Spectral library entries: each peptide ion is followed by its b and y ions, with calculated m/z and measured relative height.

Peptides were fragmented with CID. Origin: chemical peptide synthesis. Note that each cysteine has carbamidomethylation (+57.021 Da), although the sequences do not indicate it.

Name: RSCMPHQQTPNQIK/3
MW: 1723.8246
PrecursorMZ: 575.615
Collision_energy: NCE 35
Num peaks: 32
244.14 2 b2
251.65 2 y4++
260.20 6 y2
300.18 2 y5++
350.70 1 y6++
385.17 29 b6++
388.26 2 y3
404.17 6 b3
449.19 53 b7++
478.76 3 y8++
502.30 8 y4
513.22 34 b8++
535.21 31 b4
547.29 9 y9++
563.75 75 b9++
595.82 9 y10++
599.35 38 y5
632.26 7 b5
661.34 4 y11++
669.30 27 b11++
700.40 26 y6
733.32 100 b12++
741.35 3 y12++
769.32 52 b6
784.87 4 y13++
789.87 52 b13++
828.46 27 y7
897.38 4 b7
956.52 12 y8
1025.44 3 b8
1093.57 1 y9
1126.49 7 b9

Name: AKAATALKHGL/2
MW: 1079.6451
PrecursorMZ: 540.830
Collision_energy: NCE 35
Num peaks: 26
189.12 1 y2
200.14 20 b2
257.65 2 b6++
271.18 13 b3
284.18 2 y5++
314.19 3 b7++
326.18 45 y3
342.21 13 b4
370.23 6 y7++
378.24 2 b8++
405.75 2 y8++
441.26 43 y9++
443.26 13 b5
446.77 27 b9++
454.28 31 y4
475.28 48 b10++
505.31 34 y10++
514.30 31 b6
567.36 31 y5
627.38 30 b7
638.40 28 y6
739.45 55 y7
755.48 30 b8
810.48 62 y8
881.52 100 y9
892.54 3 b9

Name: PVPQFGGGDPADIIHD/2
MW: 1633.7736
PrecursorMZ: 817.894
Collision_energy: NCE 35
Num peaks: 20
271.10 2 y2
384.19 2 y3
497.27 4 y4
569.31 2 b5
626.33 1 b6
683.35 2 b7
719.83 100 y14++
751.38 8 b15++
769.37 4 y15++
780.39 17 y7
855.40 7 b9
895.42 1 y8
952.45 2 b10
1009.46 3 y10
1066.48 8 y11
1138.52 3 b12
1213.55 9 y12
1251.60 1 b13
1364.68 3 b14
1438.66 4 y14

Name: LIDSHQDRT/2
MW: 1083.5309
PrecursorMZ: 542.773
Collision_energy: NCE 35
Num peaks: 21
227.18 9 b2
276.17 11 y2
283.65 3 b5++
328.66 21 y5++
342.20 7 b3
347.68 1 b6++
372.18 17 y6++
391.19 10 y3
405.19 7 b7++
429.23 6 b4
429.69 100 y7++
483.24 76 b8++
486.23 53 y8++
519.25 54 y4
566.29 6 b5
656.31 24 y5
694.35 11 b6
743.34 41 y6
809.38 15 b7
858.37 94 y7
965.48 3 b8

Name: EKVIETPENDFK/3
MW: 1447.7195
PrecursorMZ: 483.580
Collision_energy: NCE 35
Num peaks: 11
294.18 10 y2
350.70 6 b6++
375.18 100 y6++
425.70 14 y7++
463.75 2 b8++
523.25 4 y4
578.28 4 b10++
599.34 4 b5
652.29 4 y5
700.39 14 b6
749.35 29 y6

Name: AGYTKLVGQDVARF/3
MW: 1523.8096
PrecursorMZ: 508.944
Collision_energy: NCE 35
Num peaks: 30
166.09 5 y1
246.65 7 y4++
292.13 9 b3
304.16 3 y5++
322.19 6 y2
367.22 7 b7++
368.19 12 y6++
393.22 81 y3
395.73 8 b8++
396.70 46 y7++
446.24 16 y8++
459.76 13 b9++
492.29 35 y4
502.78 8 y9++
517.27 16 b10++
521.27 3 b5
566.83 38 y10++
602.32 2 b12++
607.32 66 y5
617.35 56 y11++
634.36 9 b6
680.37 35 b13++
698.88 100 y12++
727.39 47 y13++
733.42 48 b7
735.38 7 y6
790.45 10 b8
792.40 16 y7
918.50 4 b9
1033.53 6 b10

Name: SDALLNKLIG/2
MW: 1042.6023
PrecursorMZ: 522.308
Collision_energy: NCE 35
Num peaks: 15
189.12 9 y2
274.10 3 b3
387.19 4 b4
428.25 19 b8++
430.30 2 y4
478.79 1 y9++
484.79 100 b9++
500.27 10 b5
544.35 5 y5
614.31 3 b6
657.43 7 y6
742.41 4 b7
770.51 2 y7
841.55 2 y8
855.49 54 b8

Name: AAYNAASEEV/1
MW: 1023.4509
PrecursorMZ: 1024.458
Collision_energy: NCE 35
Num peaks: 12
420.19 4 b4
463.20 3 y4
491.22 12 b5
534.24 4 y5
562.26 19 b6
605.28 6 y6
649.29 6 b7
719.32 10 y7
778.34 45 b8
882.38 14 y8
907.38 100 b9
953.42 2 y9

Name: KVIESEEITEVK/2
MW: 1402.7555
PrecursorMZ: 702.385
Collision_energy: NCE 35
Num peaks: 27
228.17 7 b2
246.18 18 y2
341.25 10 b3
343.69 1 b6++
375.22 3 y3
424.22 2 y7++
470.30 11 b4
476.27 18 y4
515.28 2 b9++
532.26 1 y9++
557.33 6 b5
579.80 7 b10++
589.36 16 y5
629.33 5 b11++
638.34 13 y11++
686.37 11 b6
718.40 9 y6
815.41 11 b7
847.44 13 y7
928.50 15 b8
934.47 53 y8
1029.55 8 b9
1063.52 51 y9
1158.59 43 b10
1176.60 100 y10
1257.66 20 b11
1275.67 48 y11

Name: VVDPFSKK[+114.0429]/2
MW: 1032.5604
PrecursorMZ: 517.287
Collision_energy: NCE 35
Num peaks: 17
199.14 27 b2
261.16 5 y1
312.18 3 y4++
314.17 44 b3
360.71 24 y5++
389.25 5 y2
411.22 2 b4
418.22 83 y6++
467.75 8 y7++
476.28 9 y3
558.29 2 b5
623.35 7 y4
645.32 2 b6
720.40 93 y5
773.42 4 b7
835.43 100 y6
934.50 1 y7

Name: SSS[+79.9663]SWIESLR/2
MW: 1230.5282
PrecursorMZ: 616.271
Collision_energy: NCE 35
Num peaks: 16
175.12 6 y1
288.20 9 y2
309.18 1 y5++
342.07 6 b3
375.24 69 y3
402.22 3 y6++
429.10 3 b4
445.74 6 y7++
504.28 100 y4
572.76 11 y9++
728.27 10 b6
803.44 31 y6
857.31 12 b7
890.47 24 y7
944.34 3 b8
1057.42 15 b9

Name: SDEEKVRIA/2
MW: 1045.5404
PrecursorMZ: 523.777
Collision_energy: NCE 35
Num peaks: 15
203.14 19 y2
293.71 3 y5++
332.11 16 b3
358.23 8 y6++
359.24 56 y3
422.75 100 y7++
458.31 86 y4
461.15 25 b4
479.25 40 b8++
480.26 29 y8++
586.40 60 y5
589.25 8 b5
688.31 27 b6
715.45 51 y6
844.49 27 y7

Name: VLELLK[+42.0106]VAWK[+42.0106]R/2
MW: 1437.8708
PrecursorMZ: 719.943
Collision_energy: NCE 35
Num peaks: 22
213.16 2 b2
342.20 3 b3
345.22 32 y2
419.28 5 b7++
455.29 6 b4
531.30 100 y3
549.35 4 y8++
568.37 13 b5
602.34 46 y4
613.87 7 y9++
632.89 2 b10++
670.41 3 y10++
701.41 47 y5
738.48 28 b6
837.54 39 b7
871.51 25 y6
908.58 83 b8
984.60 8 y7
1094.66 32 b9
1097.68 5 y8
1226.73 2 y9
1264.77 36 b10